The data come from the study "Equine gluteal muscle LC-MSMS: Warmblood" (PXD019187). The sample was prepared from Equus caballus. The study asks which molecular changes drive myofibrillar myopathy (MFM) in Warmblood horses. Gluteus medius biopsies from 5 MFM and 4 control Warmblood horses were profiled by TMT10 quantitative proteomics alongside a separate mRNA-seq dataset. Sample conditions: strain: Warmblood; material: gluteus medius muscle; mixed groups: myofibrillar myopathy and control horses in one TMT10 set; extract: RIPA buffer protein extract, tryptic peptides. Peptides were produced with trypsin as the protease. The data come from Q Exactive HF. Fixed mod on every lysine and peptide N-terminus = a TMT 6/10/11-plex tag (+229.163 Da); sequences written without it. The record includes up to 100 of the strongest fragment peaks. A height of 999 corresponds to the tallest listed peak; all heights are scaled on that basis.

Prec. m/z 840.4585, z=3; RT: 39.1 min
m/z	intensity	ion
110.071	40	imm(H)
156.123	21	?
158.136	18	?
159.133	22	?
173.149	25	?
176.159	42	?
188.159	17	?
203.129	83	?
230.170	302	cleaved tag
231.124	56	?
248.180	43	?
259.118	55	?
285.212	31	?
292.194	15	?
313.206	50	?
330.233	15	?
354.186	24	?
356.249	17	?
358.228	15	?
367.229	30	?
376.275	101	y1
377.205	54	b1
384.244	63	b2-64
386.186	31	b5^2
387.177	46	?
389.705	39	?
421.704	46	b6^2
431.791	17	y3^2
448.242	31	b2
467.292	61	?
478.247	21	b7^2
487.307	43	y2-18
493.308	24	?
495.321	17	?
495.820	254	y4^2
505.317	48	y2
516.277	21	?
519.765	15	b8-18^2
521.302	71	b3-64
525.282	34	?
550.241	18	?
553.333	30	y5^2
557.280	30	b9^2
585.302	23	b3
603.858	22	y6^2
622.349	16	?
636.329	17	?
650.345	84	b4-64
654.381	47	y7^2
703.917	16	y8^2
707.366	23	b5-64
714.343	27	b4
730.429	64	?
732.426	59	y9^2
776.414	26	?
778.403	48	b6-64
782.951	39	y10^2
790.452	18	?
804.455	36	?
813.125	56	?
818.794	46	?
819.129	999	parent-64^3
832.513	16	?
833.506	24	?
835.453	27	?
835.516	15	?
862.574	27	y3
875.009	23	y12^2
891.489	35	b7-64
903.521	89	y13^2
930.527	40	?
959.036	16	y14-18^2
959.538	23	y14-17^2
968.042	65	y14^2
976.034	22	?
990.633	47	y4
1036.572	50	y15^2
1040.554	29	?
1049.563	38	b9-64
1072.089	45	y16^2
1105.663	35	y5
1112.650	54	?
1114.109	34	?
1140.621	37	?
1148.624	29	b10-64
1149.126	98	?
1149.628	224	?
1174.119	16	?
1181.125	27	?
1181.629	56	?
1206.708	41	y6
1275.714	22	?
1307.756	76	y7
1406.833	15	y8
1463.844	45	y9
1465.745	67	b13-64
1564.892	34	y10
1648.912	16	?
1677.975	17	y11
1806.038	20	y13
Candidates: {"M[+15.9949]AHEGALTGVTTDQKEK": 0.99}
Modified residues: oxidation on M1 | Error: -5.3 ppm | Share of listed intensity explained: 65% | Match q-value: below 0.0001 | Neutral mass: 2518.354 Da | Order not shown by the fragments: none